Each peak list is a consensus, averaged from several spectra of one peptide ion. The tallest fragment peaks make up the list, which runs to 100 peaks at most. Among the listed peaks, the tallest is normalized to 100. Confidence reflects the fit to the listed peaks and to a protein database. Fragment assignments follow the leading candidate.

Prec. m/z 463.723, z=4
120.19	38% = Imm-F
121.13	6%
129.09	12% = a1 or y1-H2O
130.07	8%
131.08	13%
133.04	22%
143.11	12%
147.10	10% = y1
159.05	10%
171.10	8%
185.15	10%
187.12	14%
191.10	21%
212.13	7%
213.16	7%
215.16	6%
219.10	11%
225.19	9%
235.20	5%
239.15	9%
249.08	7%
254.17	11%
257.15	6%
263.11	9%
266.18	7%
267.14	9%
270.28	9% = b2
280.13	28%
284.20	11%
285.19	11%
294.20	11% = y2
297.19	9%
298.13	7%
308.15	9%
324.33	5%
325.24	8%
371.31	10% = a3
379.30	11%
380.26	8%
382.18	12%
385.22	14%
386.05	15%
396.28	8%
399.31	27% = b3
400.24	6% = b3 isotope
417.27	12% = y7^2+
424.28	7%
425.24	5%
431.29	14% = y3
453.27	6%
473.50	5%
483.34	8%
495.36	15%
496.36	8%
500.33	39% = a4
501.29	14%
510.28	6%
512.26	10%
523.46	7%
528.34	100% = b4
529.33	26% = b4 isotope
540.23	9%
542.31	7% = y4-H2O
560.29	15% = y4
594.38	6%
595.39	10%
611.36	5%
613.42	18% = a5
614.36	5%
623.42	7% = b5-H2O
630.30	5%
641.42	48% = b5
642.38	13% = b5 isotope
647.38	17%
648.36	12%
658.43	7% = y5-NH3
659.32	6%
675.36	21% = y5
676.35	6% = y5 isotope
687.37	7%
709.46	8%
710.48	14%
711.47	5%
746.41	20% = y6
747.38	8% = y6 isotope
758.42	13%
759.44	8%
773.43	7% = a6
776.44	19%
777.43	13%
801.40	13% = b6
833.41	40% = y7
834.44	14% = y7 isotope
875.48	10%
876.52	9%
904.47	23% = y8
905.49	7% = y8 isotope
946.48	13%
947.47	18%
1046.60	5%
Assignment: RIEELC(cam)FASADEHFK (high)
Molecular formula: C81H122N22O26S
Theoretical neutral mass: 1850.8621 Da
Share of listed intensity explained: 46%
Cleavages seen: 13 of 14

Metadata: Species sampled: Zea mays. Precursors were fragmented using HCD. MS2 resolution: low (0.5 m/z tolerance).